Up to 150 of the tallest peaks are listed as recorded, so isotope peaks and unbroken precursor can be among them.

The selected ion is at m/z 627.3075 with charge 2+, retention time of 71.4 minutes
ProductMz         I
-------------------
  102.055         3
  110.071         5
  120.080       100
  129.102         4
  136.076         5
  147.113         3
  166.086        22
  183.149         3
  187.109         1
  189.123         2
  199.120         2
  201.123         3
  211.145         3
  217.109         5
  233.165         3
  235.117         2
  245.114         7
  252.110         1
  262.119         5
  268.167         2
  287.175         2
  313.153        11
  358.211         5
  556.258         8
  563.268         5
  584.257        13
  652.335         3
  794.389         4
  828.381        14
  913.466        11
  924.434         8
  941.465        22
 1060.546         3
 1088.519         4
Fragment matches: 120.080 is Imm-F, 941.465 is b8, 166.086 is y1, 828.381 is b7, 584.257 is b5, 313.153 is y2, 913.466 is a8, 924.434 is b8-NH3, 110.071 is Imm-H, 358.211 is internal PFL, 262.119 is b2, 1088.519 is b9, 235.117 is internal HP, 252.110 is internal NH
Peptide: FNANHPFLFF (secure, 99%)
Molecular formula: C64H80N14O13; Intensity explained: 75%; Bond coverage: 5 of 9; Measured neutral mass: 1252.600 Da; Peptide ends: one end was not made by the enzyme; Order taken from the database: F1-N2, A3-H5, P6-F7

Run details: Enzymatic digestion was performed using trypsin.